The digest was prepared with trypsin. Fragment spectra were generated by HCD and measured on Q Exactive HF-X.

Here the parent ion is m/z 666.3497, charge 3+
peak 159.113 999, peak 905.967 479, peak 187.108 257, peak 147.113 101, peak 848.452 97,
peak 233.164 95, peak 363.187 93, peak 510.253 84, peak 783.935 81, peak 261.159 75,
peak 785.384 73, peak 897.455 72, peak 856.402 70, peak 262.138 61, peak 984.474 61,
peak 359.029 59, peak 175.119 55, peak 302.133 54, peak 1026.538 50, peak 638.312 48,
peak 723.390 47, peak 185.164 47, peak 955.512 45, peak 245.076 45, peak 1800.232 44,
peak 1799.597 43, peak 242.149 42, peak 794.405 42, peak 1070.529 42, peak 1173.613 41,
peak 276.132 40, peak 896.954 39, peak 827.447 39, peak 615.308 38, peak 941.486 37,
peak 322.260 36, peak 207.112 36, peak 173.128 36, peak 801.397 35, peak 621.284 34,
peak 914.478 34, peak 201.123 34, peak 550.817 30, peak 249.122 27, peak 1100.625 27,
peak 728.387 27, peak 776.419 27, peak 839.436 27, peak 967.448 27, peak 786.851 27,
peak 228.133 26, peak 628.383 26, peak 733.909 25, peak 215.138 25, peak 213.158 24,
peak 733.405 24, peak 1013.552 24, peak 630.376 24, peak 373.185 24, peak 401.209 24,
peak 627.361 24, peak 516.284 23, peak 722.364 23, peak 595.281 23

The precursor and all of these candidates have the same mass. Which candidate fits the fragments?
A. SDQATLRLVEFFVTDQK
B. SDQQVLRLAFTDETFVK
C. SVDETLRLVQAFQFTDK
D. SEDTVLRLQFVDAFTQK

C. Matching the b and y ions to the spectrum gives 2 for A, 3 for B, 18 for C and 6 for D.

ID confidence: 99%
Annotated peaks: 159.113 a2 | 905.967 y15^2 | 187.108 b2 | 147.113 y1 | 848.452 y14^2 | 363.187 y3 | 510.253 y4 | 783.935 y13^2 | 785.384 y6 | 897.455 b8-NH3 | 262.138 y2 | 984.474 y8 | 302.133 b3 | 638.312 y5 | 185.164 int(LV-CO) | 955.512 y16^2 | 245.076 int(DE) | 276.132 int(FQ) | 896.954 y15-H2O^2 | 801.397 b7 | 621.284 y5-NH3 | 914.478 b8 | 249.122 int(FT) | 839.436 y14-H2O^2 | 967.448 y8-NH3 | 228.133 int(VQ) | 733.909 y12^2+i | 215.138 int(TL) | 213.158 int(LV) | 733.405 y12^2 | 1013.552 b9 | 401.209 b7^2